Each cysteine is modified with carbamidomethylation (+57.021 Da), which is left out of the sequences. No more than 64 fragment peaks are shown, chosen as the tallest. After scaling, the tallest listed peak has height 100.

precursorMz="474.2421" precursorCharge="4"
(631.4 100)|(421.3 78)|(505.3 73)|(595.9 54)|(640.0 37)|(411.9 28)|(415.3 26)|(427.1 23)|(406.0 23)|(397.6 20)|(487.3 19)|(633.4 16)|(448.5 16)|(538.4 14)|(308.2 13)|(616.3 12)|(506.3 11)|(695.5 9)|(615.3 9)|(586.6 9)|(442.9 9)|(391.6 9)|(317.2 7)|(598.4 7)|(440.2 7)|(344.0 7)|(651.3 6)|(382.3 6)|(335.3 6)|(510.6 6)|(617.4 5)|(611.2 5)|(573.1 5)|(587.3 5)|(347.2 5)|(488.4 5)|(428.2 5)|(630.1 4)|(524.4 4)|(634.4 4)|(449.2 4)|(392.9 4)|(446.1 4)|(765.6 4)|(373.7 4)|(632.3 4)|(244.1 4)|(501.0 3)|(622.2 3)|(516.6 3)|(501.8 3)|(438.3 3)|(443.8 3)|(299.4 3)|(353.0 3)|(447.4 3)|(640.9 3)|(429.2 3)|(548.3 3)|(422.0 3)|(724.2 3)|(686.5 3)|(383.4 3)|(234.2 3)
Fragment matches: 234.2 = y2, 347.2 = y3, 397.6 = b11+++, 421.3 = b8++ or b12+++, 448.5 = y4 or b9-NH3++, 487.3 = y5-H2O, 488.4 = y5-H2O iso1, 505.3 = y5, 506.3 = y5 iso1, 538.4 = b10++, 595.9 = b11++, 615.3 = y6-H2O, 616.3 = y6-NH3, 617.4 = y6-NH3 iso1, 631.4 = b12++, 633.4 = y6, 634.4 = y6 iso1, 695.5 = b13++
Peptide candidates:
1. SAHKGFK[Formyl]GAYDAQGTLSK | tentative
2. [Formyl]-SAHKGFKGAYDAQGTLSK | doubtful
3. SAHK[Formyl]GFKGAYDAQGTLSK | doubtful
4. S[Formyl]AHKGFKGAYDAQGTLSK | doubtful

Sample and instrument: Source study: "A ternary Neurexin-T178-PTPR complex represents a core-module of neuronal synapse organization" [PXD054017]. The study's record names Mus musculus and Rattus norvegicus. Recorded for this sample: material: brain membrane fraction; treatment: affinity purification with anti-GRM4; method: Orbitrap Elite, CID top10. The proteins underwent trypsin digestion. Peptides were fragmented with CID. Low-resolution MS/MS; allow 0.5 m/z on fragment masses.